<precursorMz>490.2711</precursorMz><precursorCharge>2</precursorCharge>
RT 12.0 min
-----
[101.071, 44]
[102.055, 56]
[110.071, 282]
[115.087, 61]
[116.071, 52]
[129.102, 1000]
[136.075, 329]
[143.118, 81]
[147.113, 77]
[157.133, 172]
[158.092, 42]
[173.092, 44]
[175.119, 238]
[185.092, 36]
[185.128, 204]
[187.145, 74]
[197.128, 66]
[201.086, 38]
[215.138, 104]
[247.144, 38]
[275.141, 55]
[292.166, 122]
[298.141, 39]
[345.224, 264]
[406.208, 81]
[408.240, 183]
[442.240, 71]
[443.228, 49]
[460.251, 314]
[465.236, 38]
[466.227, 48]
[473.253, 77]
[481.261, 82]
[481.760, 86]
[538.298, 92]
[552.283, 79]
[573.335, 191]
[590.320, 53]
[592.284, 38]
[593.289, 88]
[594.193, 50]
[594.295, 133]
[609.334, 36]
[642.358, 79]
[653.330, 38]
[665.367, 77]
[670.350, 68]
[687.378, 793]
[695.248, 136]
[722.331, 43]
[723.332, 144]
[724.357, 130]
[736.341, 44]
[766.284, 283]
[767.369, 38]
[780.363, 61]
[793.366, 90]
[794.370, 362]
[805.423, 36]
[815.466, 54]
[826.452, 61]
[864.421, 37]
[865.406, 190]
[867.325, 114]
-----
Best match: VRADSLYR, 90%
Theoretical neutral mass: 978.5247 Da
Bonds covered: 5 of 7
Source protein: ABC transporter related (Amuc_0358, B2UMZ1)
Species: Akkermansia muciniphila
Measured neutral mass: 978.528 Da
Order not fixed by the main ion series: V1-R2, S5-L6
Annotation:
175.119 → y1
538.298 → y4
653.330 → y5
724.357 → y6
442.240 → b4
642.358 → b6
805.423 → b7
158.092 → y1-NH3
481.261 → prec-H2O^2
481.760 → prec-NH3^2
136.075 → Y immonium

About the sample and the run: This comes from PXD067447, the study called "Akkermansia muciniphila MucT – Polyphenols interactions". organism=Akkermansia muciniphila ATCC BAA-835. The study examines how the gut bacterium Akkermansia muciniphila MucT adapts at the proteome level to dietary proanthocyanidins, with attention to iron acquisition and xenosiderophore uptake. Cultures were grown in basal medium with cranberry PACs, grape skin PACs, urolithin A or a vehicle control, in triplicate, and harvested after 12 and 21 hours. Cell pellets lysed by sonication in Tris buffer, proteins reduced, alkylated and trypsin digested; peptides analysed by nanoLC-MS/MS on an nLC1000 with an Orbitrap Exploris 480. Recorded for this sample: strain: MucT (ATCC BAA-835); material: cells; medium: basal medium; treatment: vehicle control; time: 21 h. The proteins had been digested by trypsin. Spectra were recorded on Orbitrap Exploris 480 using HCD fragmentation.